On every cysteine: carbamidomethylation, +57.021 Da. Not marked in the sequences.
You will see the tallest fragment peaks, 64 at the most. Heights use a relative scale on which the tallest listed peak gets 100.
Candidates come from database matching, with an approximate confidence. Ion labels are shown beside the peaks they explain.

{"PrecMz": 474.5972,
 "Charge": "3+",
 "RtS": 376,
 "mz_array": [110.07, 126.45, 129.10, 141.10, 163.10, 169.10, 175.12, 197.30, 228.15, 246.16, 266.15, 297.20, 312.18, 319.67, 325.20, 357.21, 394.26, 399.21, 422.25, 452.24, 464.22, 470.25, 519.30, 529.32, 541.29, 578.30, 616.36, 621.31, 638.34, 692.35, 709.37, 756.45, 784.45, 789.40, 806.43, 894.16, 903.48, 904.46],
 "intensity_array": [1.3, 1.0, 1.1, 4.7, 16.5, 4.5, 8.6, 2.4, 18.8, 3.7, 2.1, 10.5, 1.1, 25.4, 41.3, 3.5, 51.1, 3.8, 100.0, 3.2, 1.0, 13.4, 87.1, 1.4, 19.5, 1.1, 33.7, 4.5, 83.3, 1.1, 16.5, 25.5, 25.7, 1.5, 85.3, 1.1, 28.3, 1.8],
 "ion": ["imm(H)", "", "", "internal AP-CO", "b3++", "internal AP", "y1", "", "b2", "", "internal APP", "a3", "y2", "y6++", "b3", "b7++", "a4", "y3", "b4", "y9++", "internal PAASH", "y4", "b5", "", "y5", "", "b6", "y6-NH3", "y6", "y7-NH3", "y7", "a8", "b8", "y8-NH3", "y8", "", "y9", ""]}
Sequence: RAPPPPPAPAASHR (prob. 99%)
PTMs: none
Calculated mass: 1420.7688 Da
Explained intensity: 98%
Protein match: Hpc2-related domain-containing protein (SMACR_05931, A0A8S8ZI16)
Neutral mass: 1420.770 Da
Residues whose order the peaks leave open: R1-A2

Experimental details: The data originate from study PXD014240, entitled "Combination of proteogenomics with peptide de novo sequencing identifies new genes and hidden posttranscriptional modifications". Material from Sordaria macrospora was analysed. Recorded for this sample: strain: R19027 (wild type); genotype: wild type; genome: PRJNA391581; material: mycelium; time: 7 days; medium: BMM liquid medium; method: trypsin digestion, pH 8. Proteolysis: trypsin.